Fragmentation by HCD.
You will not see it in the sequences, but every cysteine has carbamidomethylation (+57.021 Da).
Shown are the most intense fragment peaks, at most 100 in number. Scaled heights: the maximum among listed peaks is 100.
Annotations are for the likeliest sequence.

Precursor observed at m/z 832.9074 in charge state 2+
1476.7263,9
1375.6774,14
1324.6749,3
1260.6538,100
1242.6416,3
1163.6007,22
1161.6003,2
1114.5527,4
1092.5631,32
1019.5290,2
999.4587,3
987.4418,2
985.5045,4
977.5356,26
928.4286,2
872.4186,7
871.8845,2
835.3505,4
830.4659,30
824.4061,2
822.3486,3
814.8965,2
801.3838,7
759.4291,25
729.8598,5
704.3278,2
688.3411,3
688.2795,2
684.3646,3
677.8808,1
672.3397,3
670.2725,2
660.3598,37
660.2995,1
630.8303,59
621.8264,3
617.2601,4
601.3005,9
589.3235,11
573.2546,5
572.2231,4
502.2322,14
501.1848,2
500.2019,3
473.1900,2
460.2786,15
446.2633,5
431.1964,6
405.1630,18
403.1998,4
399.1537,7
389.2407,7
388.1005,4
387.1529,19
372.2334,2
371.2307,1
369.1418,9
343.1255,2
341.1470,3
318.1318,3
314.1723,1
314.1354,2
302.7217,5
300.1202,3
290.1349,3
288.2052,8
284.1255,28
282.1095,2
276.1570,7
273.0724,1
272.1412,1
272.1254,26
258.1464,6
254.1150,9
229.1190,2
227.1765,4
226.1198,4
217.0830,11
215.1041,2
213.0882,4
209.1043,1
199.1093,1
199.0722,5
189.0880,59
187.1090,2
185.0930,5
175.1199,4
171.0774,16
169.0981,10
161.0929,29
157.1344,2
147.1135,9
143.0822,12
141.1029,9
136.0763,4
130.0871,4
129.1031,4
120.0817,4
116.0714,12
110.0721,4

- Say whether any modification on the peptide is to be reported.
  No, none to report.

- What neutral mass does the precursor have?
  Neutral mass = 2 × (m/z − 1.00728) = 1663.800 Da.

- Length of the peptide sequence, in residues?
  Residues: 16.

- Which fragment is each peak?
  - 147.1135: y1
- 276.1570: y2
- 389.2407: y3
- 460.2786: y4
- 589.3235: y5
- 660.3598: y6
- 759.4291: y7
- 830.4659: y8
- 977.5356: y9
- 1092.5631: y10
- 1163.6007: y11
- 1260.6538: y12
- 630.8303: y12²⁺
- 1375.6774: y13
- 688.3411: y13²⁺
- 1476.7263: y14
- 189.0880: b2
- 290.1349: b3
- 405.1630: b4
- 573.2546: b6
- 688.2795: b7
- 835.3505: b8
- 129.1031: y1-H2O
- 130.0871: y1-NH3
- 258.1464: y2-H2O
- 371.2307: y3-H2O
- 1242.6416: y12-H2O
- 621.8264: y12-H2O²⁺
- 729.8598: y14-H2O²⁺
- 171.0774: b2-H2O
- 272.1254: b3-H2O
- 387.1529: b4-H2O
- 670.2725: b7-H2O
- 987.4418: b10-H2O
- 161.0929: a2
- 141.1029: internal PA-CO
- 169.0981: internal PA
- 185.0930: internal DP-CO
- 199.0722: internal TD-H2O
- 213.0882: internal DP
- 217.0830: internal TD
- 284.1255: internal DPA
- 300.1202: internal TTD-H2O
- 314.1354: internal TDP
- 314.1723: internal EAL
- 318.1318: internal TTD
- 399.1537: internal DPAD
- 431.1964: internal PADF
- 502.2322: internal PADFA
- 601.3005: internal PADFAV
- 120.0817: F immonium

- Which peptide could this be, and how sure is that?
  STTDPADFAVAEALEK
Confidence: confident

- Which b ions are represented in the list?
  b2, b3, b4, b6, b7 and b8.

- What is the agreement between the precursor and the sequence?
  The expected m/z is 832.9043, making the error +3.7 ppm.

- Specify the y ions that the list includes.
  y1, y2, y3, y4, y5, y6, y7, y8, y9, y10, y11, y12, y13 and y14.

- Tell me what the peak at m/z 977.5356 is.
  m/z 977.5356 is assigned as y9, that is, the last 9 residues (FAVAEALEK), charge 1+.